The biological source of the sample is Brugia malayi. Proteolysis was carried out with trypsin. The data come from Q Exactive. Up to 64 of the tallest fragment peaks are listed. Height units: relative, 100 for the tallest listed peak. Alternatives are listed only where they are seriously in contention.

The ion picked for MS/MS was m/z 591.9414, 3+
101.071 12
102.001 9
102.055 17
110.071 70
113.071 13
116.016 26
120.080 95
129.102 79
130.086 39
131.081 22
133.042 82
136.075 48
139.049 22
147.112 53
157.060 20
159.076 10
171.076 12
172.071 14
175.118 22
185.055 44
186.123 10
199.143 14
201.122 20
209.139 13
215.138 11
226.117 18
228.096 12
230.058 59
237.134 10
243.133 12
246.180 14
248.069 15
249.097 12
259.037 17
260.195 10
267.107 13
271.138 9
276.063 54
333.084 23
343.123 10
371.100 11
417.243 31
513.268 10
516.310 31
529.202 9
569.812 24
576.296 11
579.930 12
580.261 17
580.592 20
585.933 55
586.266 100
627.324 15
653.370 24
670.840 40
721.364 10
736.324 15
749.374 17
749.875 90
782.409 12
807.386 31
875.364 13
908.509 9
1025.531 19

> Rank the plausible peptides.
1. C(cam)DGTSDIDKEHVGNVK: 0.99

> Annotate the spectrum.
102.055 is imm E, 110.071 is imm H, 129.102 is y1-H2O, 130.086 is y1-NH3, 131.081 is internal-GT-CO, 133.042 is a1, 147.112 is y1, 159.076 is internal-GT, 172.071 is internal-GN, 209.139 is internal-HV-CO, 237.134 is internal-HV, 246.180 is y2, 248.069 is a2, 249.097 is internal-EH-H2O, 267.107 is internal-EH, 271.138 is internal-VGN, 276.063 is b2, 333.084 is b3, 417.243 is y4, 513.268 is y9(2+), 516.310 is y5, 569.812 is y10(2+), 585.933 is precursor-H2O(3+), 586.266 is precursor-NH3(3+), 627.324 is y11(2+), 653.370 is y6, 670.840 is y12(2+), 721.364 is y13(2+), 749.875 is y14(2+), 782.409 is y7, 807.386 is y15(2+), 1025.531 is y9

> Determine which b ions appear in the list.
b2 and b3.